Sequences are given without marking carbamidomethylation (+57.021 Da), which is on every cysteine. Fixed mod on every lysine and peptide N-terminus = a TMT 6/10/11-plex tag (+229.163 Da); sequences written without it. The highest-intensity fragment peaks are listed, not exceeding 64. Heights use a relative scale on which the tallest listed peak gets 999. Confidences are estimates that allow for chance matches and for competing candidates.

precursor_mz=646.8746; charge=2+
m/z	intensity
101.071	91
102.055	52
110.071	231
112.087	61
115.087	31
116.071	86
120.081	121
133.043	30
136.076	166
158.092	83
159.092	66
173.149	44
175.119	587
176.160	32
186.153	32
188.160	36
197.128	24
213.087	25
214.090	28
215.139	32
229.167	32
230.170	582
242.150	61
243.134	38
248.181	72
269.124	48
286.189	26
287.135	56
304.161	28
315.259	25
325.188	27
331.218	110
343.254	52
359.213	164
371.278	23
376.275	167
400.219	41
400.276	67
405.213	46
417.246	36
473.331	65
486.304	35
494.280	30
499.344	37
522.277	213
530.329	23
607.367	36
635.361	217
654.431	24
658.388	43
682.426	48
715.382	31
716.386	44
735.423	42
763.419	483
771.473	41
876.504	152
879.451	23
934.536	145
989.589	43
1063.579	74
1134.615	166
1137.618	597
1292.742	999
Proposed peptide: EYIQILER - 99%
Molecular formula: C56[13C]4H98N13[15N]O17
Error: +0.6 ppm
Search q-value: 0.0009
Protein: Nuclear pore complex protein Nup98-Nup96 (NUP98, P52948)
Residues: 1295-1302
Species: Homo sapiens
Neutral mass: 1291.735 Da
Stretches of unproven order: none
Identified fragments:
101.071 imm Q
102.055 imm E
112.087 imm R-NH3
136.076 imm Y
158.092 y1-NH3
175.119 y1
230.170 tag ion
287.135 y2-NH3
304.161 y2
331.218 a1
359.213 b1
400.219 y3-NH3
405.213 int. YIQ
417.246 y3
494.280 a2
522.277 b2
530.329 y4
607.367 a3
635.361 b3
658.388 y5
735.423 a4
763.419 b4
771.473 y6
876.504 b5
934.536 y7
989.589 b6
1292.742 prec

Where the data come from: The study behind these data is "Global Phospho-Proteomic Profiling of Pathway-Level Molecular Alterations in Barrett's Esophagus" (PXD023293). Material from Homo sapiens was analysed. Recorded for this sample: material: esophageal biopsy; multiplexed: Barrett's esophagus, paired adjacent normal and non-Barrett's control biopsies. Proteins were subjected to digestion with trypsin. Spectra were acquired on Q Exactive HF-X. Multiply charged fragments may be listed at their singly charged m/z, since the data were charge-deconvoluted.